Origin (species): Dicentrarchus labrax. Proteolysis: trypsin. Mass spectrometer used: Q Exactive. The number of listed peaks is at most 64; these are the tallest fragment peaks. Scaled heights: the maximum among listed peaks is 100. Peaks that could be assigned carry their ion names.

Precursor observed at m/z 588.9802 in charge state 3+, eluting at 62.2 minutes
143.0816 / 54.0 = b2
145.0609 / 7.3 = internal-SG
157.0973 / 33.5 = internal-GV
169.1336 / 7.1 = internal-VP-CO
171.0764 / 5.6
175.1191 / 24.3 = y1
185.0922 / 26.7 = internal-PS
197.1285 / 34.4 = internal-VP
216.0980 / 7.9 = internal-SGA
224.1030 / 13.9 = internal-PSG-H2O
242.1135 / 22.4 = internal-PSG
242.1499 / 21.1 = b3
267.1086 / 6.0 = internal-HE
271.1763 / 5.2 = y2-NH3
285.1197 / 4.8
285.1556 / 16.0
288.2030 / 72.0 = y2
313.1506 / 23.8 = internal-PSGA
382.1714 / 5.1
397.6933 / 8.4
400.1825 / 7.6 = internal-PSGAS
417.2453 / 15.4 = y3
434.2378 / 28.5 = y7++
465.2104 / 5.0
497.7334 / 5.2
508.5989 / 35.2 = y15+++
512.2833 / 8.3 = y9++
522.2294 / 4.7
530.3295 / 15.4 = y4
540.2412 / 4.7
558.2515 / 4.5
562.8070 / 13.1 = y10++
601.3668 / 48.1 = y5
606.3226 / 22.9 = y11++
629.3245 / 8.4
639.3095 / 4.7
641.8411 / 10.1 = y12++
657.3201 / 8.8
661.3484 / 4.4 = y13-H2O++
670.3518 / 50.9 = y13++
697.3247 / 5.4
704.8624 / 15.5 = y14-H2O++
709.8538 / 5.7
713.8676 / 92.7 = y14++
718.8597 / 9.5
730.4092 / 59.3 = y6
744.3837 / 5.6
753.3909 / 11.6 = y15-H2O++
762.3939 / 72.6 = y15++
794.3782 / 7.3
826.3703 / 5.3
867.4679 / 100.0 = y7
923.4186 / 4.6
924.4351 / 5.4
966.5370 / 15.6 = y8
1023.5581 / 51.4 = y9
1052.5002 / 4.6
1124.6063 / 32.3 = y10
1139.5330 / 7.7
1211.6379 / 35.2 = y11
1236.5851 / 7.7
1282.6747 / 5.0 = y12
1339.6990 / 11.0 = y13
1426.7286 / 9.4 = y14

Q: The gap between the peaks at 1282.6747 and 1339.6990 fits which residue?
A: It works out to 57.0243, which fits glycine (G) (residue mass 57.0215).

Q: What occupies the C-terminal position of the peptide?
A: R (arginine).

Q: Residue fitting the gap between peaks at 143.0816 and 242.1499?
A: Here the gap is 99.0683, a match for valine (V) with its residue mass of 99.0684.

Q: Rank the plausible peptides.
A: AAVPSGASTGVHEALELR (prob. 99%)